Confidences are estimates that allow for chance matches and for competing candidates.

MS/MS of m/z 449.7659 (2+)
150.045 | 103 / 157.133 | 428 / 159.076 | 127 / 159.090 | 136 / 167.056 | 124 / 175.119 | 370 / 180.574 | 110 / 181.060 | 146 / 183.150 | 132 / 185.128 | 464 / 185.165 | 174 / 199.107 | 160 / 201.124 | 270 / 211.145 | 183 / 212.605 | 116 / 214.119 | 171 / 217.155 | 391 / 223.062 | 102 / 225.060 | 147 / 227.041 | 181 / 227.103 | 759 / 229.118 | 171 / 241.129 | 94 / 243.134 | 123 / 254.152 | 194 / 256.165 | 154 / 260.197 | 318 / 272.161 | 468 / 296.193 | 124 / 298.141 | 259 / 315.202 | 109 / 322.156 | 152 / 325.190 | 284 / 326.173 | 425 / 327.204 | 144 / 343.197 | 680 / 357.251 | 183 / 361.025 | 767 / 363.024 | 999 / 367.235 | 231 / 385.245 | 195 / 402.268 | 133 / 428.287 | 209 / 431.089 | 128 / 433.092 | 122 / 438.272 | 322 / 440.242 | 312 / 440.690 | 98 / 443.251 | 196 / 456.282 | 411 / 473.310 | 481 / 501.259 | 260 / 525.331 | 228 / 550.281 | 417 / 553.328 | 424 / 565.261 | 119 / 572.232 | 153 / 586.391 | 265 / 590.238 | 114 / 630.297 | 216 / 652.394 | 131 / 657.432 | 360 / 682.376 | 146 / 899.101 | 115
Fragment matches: 217.155 (y2+), 443.251 (y4+), 185.128 (b2+), 272.161 (b3+), 385.245 (b4+), 456.282 (b5+), 553.328 (b6+), 682.376 (b7+), 254.152 (b3-H2O+), 367.235 (b4-H2O+), 438.272 (b5-H2O+), 157.133 (a2+), 357.251 (a4+), 428.287 (a5+), 298.141 (internal-APE), 326.173 (internal-PEV), 343.197 (internal-ASLA)
Matches:
- IASLAPEVV | 99%
Modifications: none
Mass error: +0.1 ppm
Share of listed intensity explained: 35%
Backbone bonds with an ion: 6 of 8
From protein: Large ribosomal subunit protein uL14 (rplN, O67570)
Position in protein: 113-121
Neutral mass: 897.517 Da
Looks chimeric with: GGSDTTAVALAAALK [z=3] - 260.197 (y2+), 402.268 (y4+), 473.310 (y5+), 586.391 (y6+), 590.238 (b7+), 657.432 (y7+)

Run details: Organism(s): Aquifex aeolicus. The sample: strain: VF5; material: cells; medium: SME mineral medium with thiosulfate under H2/CO2; time: late exponential phase; extract: total protein extract (5% SDS), S-Trap digestion. enzyme=trypsin. Fragmentation by HCD; spectra measured on Q Exactive.